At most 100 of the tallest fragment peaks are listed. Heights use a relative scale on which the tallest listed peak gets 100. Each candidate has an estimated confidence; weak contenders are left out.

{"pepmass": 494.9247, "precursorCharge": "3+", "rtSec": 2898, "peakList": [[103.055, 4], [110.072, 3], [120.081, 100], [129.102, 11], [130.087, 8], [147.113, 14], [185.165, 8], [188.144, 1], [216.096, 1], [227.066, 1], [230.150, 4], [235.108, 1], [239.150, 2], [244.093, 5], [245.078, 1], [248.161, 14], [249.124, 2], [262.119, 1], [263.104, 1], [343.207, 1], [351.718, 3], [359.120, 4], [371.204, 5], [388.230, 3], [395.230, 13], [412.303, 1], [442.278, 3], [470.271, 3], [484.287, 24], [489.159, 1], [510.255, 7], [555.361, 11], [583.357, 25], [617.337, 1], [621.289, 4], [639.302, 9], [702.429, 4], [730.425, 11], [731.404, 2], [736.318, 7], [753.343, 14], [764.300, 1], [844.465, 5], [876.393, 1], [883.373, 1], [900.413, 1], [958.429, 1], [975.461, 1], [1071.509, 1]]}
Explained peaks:
* 147.113 = y1+
* 248.161 = y2+
* 395.230 = y3+
* 510.255 = y4+
* 639.302 = y5+
* 753.343 = y6+
* 900.413 = y7+
* 484.287 = b4+
* 583.357 = b5+
* 730.425 = b6+
* 844.465 = b7+
* 129.102 = y1-H2O+
* 130.087 = y1-NH3+
* 230.150 = y2-H2O+
* 621.289 = y5-H2O+
* 736.318 = y6-NH3+
* 1071.509 = b9-NH3+
* 185.165 = a2+
* 555.361 = a5+
* 702.429 = a6+
* 216.096 = NE-CO internal
* 227.066 = ED-H2O internal
* 235.108 = DF-CO internal
* 244.093 = NE internal
* 245.078 = ED internal
* 249.124 = FT internal
* 262.119 = FN internal
* 263.104 = DF internal
* 359.120 = NED internal
* 371.204 = VRD internal
* 470.271 = VRDV internal
* 120.081 = immonium F
Top hit: IVRDVFNEDFTK (99%)
Mods: none; Molecular formula: C67H103N17O21; Explained intensity: 91%; Backbone bonds with an ion: 8 of 11; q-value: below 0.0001

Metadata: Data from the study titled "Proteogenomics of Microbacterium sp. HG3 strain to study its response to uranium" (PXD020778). This sample is of Microbacterium sp. origin. Sample conditions: strain: HG3. The digestion used trypsin. What were the spectra measured on? Q Exactive HF.